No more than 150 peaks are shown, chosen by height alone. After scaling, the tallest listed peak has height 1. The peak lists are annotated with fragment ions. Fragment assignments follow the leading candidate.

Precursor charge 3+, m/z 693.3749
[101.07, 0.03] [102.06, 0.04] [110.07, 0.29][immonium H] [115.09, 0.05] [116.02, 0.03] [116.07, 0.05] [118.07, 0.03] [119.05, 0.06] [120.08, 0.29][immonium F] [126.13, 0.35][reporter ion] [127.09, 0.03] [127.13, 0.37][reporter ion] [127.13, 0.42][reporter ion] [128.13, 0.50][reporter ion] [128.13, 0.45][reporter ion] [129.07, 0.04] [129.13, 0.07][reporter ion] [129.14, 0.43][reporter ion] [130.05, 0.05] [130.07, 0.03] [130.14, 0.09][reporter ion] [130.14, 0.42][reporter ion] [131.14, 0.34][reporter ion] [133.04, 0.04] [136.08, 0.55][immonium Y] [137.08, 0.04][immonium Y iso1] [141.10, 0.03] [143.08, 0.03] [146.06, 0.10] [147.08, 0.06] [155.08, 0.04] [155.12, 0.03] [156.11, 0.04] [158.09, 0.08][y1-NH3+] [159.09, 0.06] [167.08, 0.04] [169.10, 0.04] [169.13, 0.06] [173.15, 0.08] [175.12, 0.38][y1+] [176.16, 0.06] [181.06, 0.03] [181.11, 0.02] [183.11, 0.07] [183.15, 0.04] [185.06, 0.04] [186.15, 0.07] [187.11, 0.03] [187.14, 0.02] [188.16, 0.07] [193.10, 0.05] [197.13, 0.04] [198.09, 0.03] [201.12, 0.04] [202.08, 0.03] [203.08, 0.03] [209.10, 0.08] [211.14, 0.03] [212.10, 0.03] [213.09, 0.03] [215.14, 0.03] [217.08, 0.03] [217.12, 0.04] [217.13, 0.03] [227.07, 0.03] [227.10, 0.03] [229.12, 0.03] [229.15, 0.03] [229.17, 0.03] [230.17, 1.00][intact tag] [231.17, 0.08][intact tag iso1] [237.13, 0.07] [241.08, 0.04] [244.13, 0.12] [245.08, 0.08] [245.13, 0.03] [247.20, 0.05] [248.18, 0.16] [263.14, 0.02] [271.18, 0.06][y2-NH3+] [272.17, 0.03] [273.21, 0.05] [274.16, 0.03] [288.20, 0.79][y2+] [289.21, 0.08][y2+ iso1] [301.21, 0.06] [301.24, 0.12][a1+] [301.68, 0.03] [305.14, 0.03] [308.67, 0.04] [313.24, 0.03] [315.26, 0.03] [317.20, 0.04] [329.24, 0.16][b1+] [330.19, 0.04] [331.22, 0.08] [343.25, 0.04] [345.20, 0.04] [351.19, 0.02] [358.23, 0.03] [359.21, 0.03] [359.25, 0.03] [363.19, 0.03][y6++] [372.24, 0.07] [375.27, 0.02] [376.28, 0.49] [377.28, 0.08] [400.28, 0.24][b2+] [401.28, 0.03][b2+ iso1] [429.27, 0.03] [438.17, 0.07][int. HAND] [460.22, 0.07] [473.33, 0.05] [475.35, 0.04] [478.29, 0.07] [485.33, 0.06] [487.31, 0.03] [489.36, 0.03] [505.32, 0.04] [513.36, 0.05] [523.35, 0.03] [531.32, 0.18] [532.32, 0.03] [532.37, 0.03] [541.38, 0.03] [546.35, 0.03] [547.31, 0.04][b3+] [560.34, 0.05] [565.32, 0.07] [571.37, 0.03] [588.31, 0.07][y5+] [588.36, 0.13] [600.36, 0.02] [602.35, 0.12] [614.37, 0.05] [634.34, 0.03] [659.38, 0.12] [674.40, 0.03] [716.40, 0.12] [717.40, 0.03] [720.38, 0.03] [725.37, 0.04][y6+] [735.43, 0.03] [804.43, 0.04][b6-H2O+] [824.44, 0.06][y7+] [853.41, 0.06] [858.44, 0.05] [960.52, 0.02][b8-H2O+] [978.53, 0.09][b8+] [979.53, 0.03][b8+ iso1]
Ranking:
* (tmt)-VAM(ox)AGFVGYIVHANDIR, 0.99
Precursor error: +2.3 ppm
Share of listed intensity explained: 58%
Measured neutral mass: 2077.103 Da
Order taken from the database: A4-G8, Y9-I10, A13-D15

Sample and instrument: Sample: Emiliania huxleyi. Cells sonicated in SDS buffer, FASP/on-filter tryptic digest, TMT labelling, C18 desalting; nanoLC (EASY-nLC 1000, C18, 4 h gradient) on Q Exactive HF. Digestion: trypsin. The mass spectrometer used was Q Exactive HF, with HCD as the fragmentation method.